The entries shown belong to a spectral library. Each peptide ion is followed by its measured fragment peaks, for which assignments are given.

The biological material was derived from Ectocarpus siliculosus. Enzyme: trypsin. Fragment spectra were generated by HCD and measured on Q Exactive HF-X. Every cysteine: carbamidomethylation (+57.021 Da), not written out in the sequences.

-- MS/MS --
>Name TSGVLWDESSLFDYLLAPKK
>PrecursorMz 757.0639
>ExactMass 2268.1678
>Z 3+
Product m/z	int	assignment
157.097	0.063	internal GV
159.092	0.262	immonium W
161.092	0.462	a2
171.076	0.214	b2-18
187.087	0.060
189.087	0.360	b2
217.081	0.055	internal ES
226.155	0.360	internal PK
228.098	0.697	b3-18
244.129	0.168	internal SGV
245.077	0.105	internal DE
246.108	0.579	b3
255.145	0.045
263.102	0.045	internal FD
270.182	0.097	y5-17^2
272.176	0.168	internal LW-28
275.208	0.093	y2
285.087	0.078
297.192	0.057	internal APK
299.171	0.080
300.171	0.194	internal LW
302.114	0.165	internal WD
317.182	0.618	a4
327.166	0.110	b4-18
332.109	0.073	internal DES
345.177	0.406	b4
354.251	0.056	y3-18
357.212	0.065	internal SGVL
372.260	1.000	y3
401.128	0.059
415.197	0.146	internal LWD
430.265	0.098	a5
431.156	0.122	internal WDE
440.250	0.124	b5-18
443.297	0.640	y4
458.261	0.170	b5
514.214	0.067
518.187	0.047	internal WDES
544.236	0.068	internal LWDE
556.381	0.358	y5
644.340	0.074	b6
669.464	0.227	y6
691.393	0.046	y12^2
691.894	0.057	y12^2 isotope
700.300	0.057
759.365	0.051	b7
813.425	0.194	y14^2
832.530	0.319	y7
888.415	0.052	b8
897.949	0.102	y15-17^2
906.465	0.369	y15^2
947.555	0.465	y8
963.007	0.273	y16^2
1026.455	0.053
1041.052	0.079	y18^2
1041.553	0.114	y18^2 isotope
1044.461	0.055	b10-18
1094.627	0.667	y9
1207.707	0.225	y10
1294.743	0.267	y11
1381.774	0.325	y12
1510.817	0.156	y13
1625.840	0.299	y14
1811.937	0.060	y15
Conf.: very strong